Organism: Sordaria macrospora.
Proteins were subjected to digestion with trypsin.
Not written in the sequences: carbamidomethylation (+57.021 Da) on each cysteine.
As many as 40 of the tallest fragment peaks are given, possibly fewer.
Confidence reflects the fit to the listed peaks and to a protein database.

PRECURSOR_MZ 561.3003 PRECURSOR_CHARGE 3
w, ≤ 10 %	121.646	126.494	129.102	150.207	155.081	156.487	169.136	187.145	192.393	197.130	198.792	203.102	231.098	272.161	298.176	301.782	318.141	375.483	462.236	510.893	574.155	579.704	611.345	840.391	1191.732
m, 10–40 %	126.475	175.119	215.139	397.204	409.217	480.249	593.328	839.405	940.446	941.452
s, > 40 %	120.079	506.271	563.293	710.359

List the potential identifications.
EALTTLITEFGPYAR (very high)

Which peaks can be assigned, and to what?
175.119 [y1] | 409.217 [y3] | 506.271 [y4] | 563.293 [y5] | 710.359 [y6] | 839.405 [y7] | 940.446 [y8] | 397.204 [b4-H2O] | 611.345 [b6-H2O] | 155.081 [int(GP)] | 187.145 [int(LT-CO)] | 197.130 [int(LT-H2O)] | 203.102 [int(TT)] | 215.139 [int(LT)] | 231.098 [int(TE)] | 318.141 [int(GPY)] | 120.079 [F immonium]